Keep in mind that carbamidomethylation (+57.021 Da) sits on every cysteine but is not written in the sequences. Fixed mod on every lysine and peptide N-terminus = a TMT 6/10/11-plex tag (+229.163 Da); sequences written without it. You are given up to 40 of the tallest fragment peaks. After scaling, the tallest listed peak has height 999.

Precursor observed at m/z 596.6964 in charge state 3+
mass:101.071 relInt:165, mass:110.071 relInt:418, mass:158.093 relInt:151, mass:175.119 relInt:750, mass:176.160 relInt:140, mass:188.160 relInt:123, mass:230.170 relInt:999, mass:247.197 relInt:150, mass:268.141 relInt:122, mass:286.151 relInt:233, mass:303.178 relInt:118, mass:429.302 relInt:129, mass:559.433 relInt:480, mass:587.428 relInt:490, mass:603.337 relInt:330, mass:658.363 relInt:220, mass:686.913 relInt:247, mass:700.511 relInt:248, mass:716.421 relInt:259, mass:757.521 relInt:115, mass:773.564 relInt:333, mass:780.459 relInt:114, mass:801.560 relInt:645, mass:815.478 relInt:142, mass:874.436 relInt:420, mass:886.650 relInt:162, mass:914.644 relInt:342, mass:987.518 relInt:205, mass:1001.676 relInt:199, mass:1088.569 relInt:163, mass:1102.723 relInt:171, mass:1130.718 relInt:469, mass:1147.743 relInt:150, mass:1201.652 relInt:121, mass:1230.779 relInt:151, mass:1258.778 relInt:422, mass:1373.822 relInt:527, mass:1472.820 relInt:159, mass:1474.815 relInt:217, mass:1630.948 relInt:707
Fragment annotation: 230.17 cleaved tag, 175.12 y1, 801.56 b3, 587.43 b1, 559.43 a1, 1130.72 b6, 1258.78 b7, 874.44 y7, 914.64 b4, 773.56 a3, 700.51 b2, 686.91 b8++, 286.15 y2-NH3, 658.36 y5, 987.52 y8, 1001.68 b5, 1102.72 a6, 101.07 Q immonium, 1088.57 y9, 886.65 a4, 158.09 y1-NH3, 1230.78 a7, 1201.65 y10, 303.18 y2
Peptide call: KLTISEQNIQR
Estimated confidence: secure
Alternatives: none
Modified residues: only the fixed ones
Elemental formula: C72[13C]8H140N20[15N]2O23
Theoretical neutral mass: 1787.0671 Da
Cleavages seen: 10 of 10
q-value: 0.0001
Taxon: Homo sapiens

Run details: In terms of species, the sample is from Homo sapiens. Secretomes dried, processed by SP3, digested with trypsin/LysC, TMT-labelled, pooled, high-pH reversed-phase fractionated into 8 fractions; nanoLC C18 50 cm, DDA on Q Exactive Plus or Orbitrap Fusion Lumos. The sample: material: secretome (cell culture supernatant). The digest was prepared with trypsin.